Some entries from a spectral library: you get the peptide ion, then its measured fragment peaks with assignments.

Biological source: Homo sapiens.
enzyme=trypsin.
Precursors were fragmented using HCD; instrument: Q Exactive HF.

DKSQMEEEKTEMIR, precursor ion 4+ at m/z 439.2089
<pre>
peak 777.430 120 = y6
peak 764.379 138
peak 739.382 101
peak 731.443 116
peak 714.489 222
peak 709.437 98
peak 676.350 172
peak 664.352 87
peak 651.288 496
peak 649.333 428 = y5
peak 628.279 129
peak 601.404 862
peak 582.785 166 = y9^2
peak 574.288 139
peak 573.779 267 = y9-18^2
peak 565.274 89
peak 563.259 300
peak 548.287 183 = y4
peak 544.768 170
peak 537.246 109
peak 522.317 547
peak 509.255 303 = y8-18^2
peak 459.222 159 = b4
peak 455.300 88
peak 442.197 90 = b4-17
peak 431.206 262
peak 430.209 87
peak 429.716 220
peak 425.263 187
peak 419.245 121 = y3
peak 406.206 85
peak 367.234 117
peak 357.747 131
peak 357.123 138
peak 343.210 99
peak 288.203 342 = y2
peak 277.155 152
peak 261.661 604
peak 255.108 98
peak 254.151 139
peak 249.160 685
peak 243.080 89
peak 240.134 116
peak 227.176 101
peak 226.118 144 = b2-18
peak 221.129 86
peak 217.280 123
peak 217.257 95
peak 201.124 249
peak 199.181 305
peak 189.087 102
peak 185.129 156
peak 175.119 483 = y1
peak 173.129 141
peak 167.082 187
peak 157.133 86
peak 147.113 318
peak 136.076 999
peak 130.086 149
peak 129.103 874
peak 120.081 342
peak 110.072 301
peak 104.053 401 = imm. M
peak 102.055 212 = imm. E
</pre>
How sure: 99%

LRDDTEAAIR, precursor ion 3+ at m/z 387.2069
<pre>
peak 730.336 291 = b6
peak 702.343 90 = a6
peak 686.311 41
peak 644.362 51
peak 602.334 502
peak 601.290 357 = b5
peak 583.284 272 = b5-18
peak 573.298 61 = a5
peak 560.317 179
peak 559.322 186 = y5
peak 557.273 91
peak 541.309 173 = y5-18
peak 531.292 50
peak 503.262 146
peak 500.246 455 = b4
peak 470.200 53
peak 460.216 48
peak 447.227 49
peak 442.204 45
peak 430.277 999 = y4
peak 430.210 41
peak 428.257 42
peak 404.195 211
peak 402.246 41
peak 385.218 60 = b3
peak 359.240 749 = y3
peak 356.668 39 = b6-18^2
peak 355.071 68
peak 342.215 46 = y3-17
peak 303.419 70
peak 301.149 38 = b5^2
peak 288.202 348 = y2
peak 287.153 55
peak 271.177 106 = y2-17
peak 270.192 75 = b2
peak 265.116 50
peak 253.167 99 = b2-17
peak 244.166 490
peak 226.156 43
peak 216.706 249
peak 216.680 144
peak 205.064 68
peak 199.143 44
peak 185.165 147
peak 175.119 626 = y1
peak 171.149 81
peak 171.113 268
peak 158.093 85 = y1-17
peak 157.133 81
peak 155.082 47
peak 147.113 109
peak 143.118 812
peak 143.082 58 = AA internal
peak 142.123 44
peak 136.076 86
peak 133.043 88
peak 130.086 59
peak 130.050 93
peak 129.102 163
peak 124.040 67
peak 120.081 65
peak 115.087 72 = AA-28 internal
peak 104.053 39
peak 102.055 433 = imm. E
</pre>
How sure: 99%